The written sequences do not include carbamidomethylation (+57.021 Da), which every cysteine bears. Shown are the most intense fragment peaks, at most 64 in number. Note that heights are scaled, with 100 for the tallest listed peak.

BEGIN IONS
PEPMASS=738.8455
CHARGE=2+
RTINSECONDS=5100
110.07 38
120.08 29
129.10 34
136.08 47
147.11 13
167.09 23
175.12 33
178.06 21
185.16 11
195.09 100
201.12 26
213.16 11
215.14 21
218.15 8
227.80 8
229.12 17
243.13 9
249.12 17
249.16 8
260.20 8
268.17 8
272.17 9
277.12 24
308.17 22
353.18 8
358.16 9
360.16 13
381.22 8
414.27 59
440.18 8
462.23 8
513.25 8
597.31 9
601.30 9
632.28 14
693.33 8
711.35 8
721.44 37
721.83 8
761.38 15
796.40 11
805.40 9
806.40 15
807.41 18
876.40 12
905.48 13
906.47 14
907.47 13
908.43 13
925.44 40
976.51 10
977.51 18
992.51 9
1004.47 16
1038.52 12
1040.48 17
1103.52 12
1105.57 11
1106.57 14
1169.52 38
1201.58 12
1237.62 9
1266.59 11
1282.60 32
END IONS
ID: GHIEDQAEQFFR
Estimated confidence: high
Also possible: nothing close
PTMs: none; Molecular formula: C65H93N19O21; Calculated mass: 1475.6793 Da; Error: -2.0 ppm; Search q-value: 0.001; Protein: GPI-anchor transamidase (Pigk, Q9CXY9); Species: Mus musculus; Measured neutral mass: 1475.676 Da; Specificity: one end was not made by the enzyme
Annotation: y1 = 175.12; y4 = 597.31; y7 = 925.44; y8 = 1040.48; y9 = 1169.52; y10 = 1282.60; b2 = 195.09; b3 = 308.17; y7-NH3 = 908.43; a2 = 167.09; internal IED = 358.16; H immonium = 110.07; F immonium = 120.08

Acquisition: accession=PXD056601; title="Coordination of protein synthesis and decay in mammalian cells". Sample organism: Mus musculus. Proteins were digested with trypsin. Spectra were acquired by HCD fragmentation; the instrument was Orbitrap Exploris 480.